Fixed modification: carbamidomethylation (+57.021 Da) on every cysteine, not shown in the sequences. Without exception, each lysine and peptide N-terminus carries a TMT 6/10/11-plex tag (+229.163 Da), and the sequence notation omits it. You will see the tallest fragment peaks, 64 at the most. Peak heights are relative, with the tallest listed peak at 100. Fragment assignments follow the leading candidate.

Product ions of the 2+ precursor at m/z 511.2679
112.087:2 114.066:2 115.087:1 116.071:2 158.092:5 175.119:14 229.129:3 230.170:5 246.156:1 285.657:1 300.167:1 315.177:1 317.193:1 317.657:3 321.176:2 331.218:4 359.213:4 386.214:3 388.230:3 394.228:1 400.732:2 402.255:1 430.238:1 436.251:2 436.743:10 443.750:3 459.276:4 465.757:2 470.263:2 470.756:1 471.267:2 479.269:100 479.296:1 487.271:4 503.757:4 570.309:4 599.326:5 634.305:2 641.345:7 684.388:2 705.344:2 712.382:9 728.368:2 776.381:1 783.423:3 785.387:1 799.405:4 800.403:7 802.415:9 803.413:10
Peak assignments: 175.119 = y1 +R, 246.156 = y2 +A, 317.193 = y3 +A, 388.230 = y4 +A, 359.213 = b1 +E, 487.271 = b2 +Q, 634.305 = b3 +M[+15.9949], 705.344 = b4 +A, 776.381 = b5 +A, 158.092 = y1-17, 229.129 = y2-17, 300.167 = y3-17, 471.267 = y5-64, 599.326 = y6-64, 570.309 = b3-64, 641.345 = b4-64, 712.382 = b5-64, 783.423 = b6-64, 331.218 = a1, 459.276 = a2, 479.269 = parent-64(2+), 112.087 = imm R-17, 230.170 = cleaved tag
Proposed peptide: EQM[+15.9949]AAAR, 99%
Molecular formula: C38[13C]4H73N12[15N]O14S | Calculated monoisotopic mass: 1020.5225 Da | Backbone bonds with an ion: 6 of 6 | Observed mass: 1020.521 Da

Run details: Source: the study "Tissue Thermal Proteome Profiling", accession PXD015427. Sample: Rattus norvegicus. The proteins underwent trypsin digestion. Peptides were fragmented with HCD and the spectra were recorded on Q Exactive.